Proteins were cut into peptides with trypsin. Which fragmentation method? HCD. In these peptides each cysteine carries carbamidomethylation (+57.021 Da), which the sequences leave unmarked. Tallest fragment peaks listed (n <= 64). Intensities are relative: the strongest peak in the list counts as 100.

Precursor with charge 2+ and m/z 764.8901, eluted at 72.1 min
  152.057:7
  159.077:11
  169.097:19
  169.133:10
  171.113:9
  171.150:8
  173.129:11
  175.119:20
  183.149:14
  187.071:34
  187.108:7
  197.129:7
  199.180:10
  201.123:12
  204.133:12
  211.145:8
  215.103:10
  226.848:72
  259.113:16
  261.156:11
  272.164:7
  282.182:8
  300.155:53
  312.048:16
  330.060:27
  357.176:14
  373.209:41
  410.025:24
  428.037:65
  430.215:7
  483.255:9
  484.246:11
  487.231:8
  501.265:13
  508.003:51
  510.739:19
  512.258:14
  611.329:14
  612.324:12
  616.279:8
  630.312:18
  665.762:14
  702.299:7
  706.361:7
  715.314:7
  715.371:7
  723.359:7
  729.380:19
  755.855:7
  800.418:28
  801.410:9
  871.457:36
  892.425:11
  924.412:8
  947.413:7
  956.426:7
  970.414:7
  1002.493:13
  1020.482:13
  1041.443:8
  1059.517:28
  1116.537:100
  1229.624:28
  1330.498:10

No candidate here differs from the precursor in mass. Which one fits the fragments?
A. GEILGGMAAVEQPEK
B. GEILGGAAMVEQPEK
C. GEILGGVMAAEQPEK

A; GEILGGMAAVEQPEK. Series b and y, matched ions: 12 for A, 10 for B and 9 for C.

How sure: 99%
Explained peaks: a2 159.077; b2 187.071; a3 272.164; b3 300.155; VEQ internal 357.176; y3 373.209; y4-H2O 483.255; y4-NH3 484.246; y4 501.265; y5 630.312; y6 729.380; y7 800.418; y8 871.457; y9 1002.493; y10 1059.517; y11 1116.537; y12 1229.624